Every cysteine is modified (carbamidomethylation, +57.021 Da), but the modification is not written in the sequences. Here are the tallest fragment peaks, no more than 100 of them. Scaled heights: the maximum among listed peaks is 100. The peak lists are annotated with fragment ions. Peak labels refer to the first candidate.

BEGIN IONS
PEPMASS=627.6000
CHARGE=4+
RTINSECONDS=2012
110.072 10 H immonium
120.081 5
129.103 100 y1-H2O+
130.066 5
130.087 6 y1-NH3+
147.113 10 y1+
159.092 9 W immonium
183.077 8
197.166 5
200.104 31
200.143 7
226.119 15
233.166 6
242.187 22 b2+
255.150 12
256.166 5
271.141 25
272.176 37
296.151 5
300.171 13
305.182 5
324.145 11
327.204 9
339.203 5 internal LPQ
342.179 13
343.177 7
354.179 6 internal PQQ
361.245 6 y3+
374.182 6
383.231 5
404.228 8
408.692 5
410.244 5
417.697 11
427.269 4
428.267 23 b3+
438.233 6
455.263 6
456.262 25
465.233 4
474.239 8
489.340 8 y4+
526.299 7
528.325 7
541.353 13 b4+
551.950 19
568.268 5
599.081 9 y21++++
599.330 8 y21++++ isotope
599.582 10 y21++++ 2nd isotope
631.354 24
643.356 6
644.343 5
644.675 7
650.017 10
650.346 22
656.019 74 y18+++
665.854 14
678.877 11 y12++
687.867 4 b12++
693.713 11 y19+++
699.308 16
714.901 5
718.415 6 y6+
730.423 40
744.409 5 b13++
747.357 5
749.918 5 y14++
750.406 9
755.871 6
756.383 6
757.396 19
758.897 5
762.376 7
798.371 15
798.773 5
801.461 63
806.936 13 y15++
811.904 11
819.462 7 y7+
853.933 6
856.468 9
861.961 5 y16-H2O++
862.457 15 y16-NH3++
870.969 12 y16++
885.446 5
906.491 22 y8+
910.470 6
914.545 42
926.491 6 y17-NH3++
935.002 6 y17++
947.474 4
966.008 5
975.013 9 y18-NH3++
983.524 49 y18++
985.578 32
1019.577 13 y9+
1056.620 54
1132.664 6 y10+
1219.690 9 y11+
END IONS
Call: IKWLPQQNAAHSLLSTNDKTIK as its M+1 isotope
Probability correct: 90%
Modified residues: none | Chemical formula: C112H184N32O33 | Calculated mass: 2505.3704 Da | Matched intensity: 40% | Backbone bonds with an ion: 18 of 21 | Source protein: Serine/threonine-protein phosphatase 2A 55 kDa regulatory subunit B gamma isoform (PPP2R2C, Q9Y2T4) | Location: 95-116 | Observed mass: 2506.371 Da (M+1 peak)

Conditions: The biological material was derived from Homo sapiens. Protease for the digest: trypsin. The spectra were recorded with HCD fragmentation.